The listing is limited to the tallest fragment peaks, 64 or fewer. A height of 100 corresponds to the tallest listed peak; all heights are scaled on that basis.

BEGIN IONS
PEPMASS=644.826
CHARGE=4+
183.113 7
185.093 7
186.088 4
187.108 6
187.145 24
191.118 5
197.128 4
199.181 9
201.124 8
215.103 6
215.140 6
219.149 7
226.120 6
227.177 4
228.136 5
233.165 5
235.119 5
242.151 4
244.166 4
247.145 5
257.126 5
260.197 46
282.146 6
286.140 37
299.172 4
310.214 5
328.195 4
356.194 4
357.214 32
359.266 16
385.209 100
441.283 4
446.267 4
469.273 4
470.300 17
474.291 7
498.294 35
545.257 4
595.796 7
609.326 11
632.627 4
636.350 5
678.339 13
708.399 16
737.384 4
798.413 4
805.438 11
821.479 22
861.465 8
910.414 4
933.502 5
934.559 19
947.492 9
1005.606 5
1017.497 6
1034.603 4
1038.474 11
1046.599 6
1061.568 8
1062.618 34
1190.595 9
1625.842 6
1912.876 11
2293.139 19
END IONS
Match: SPVFLYEDHLGKPGPEDYPLFR, probability 0.60 or something else, probability 0.40
Peak labels: y10 (1190.595), y10^2 (595.796), y14 (1625.842), y17^3 (678.339), y19 (2293.139), b2 (185.093)

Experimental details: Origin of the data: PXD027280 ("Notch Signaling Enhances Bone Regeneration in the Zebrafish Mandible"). The sample comes from Danio rerio. The study asks how Notch signaling affects bone regeneration after mandibular injury in zebrafish, using pharmacological Notch inhibition and conditional transgenic Notch stimulation. Proteomics of the regenerating mandible tissue was used to examine how Notch shapes the metabolic landscape of the callus. Experimental condition: material: regenerating mandible tissue. Peptides were produced with trypsin as the protease. MS used: Q Exactive HF. Charge deconvolution was applied to those fragments whose charge was readable.